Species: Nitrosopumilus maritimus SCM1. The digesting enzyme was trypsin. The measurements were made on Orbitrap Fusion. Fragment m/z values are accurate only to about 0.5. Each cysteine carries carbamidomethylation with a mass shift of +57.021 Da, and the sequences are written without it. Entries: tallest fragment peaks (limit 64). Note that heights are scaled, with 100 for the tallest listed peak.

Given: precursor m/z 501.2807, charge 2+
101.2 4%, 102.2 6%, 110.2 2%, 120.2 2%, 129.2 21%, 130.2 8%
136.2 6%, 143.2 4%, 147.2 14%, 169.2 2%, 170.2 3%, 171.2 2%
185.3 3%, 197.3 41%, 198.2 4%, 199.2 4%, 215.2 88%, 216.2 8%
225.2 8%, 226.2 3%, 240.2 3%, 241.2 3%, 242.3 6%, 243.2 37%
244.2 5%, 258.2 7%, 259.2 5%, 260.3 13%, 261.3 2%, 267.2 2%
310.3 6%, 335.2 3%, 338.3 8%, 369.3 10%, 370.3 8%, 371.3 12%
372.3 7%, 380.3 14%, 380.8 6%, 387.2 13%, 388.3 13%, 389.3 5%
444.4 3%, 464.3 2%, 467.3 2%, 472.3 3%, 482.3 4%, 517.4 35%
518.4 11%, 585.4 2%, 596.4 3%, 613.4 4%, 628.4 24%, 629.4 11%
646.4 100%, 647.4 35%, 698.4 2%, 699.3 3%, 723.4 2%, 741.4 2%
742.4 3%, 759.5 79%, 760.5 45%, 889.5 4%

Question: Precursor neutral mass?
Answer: Subtract 1.00728 from the m/z and multiply the result by 2: 1000.547 Da.

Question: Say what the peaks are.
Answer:
147.2 y1 +K
260.3 y2 +I
388.3 y3 +Q
517.4 y4 +E
646.4 y5 +E
759.5 y6 +I
380.3 y6^2+
243.2 b2 +EI
742.4 b6
129.2 y1-H2O
242.3 y2-H2O
628.4 y5-H2O
741.4 y6-H2O
225.2 b2-H2O
338.3 b3-H2O
467.3 b4-H2O
596.4 b5-H2O
102.2 a1
215.2 a2
371.3 y3-NH3 or y6-H2O^2+
518.4 y4 M+1
647.4 y5 M+1
760.5 y6 M+1

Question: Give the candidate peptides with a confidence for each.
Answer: EIIEEQIK (99%)

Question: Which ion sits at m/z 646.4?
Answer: The peak at m/z 646.4 belongs to y5, i.e. the last 5 residues (EEQIK), charge 1+.

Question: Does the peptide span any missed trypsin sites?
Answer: No site was missed.

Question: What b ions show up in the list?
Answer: b2 and b6.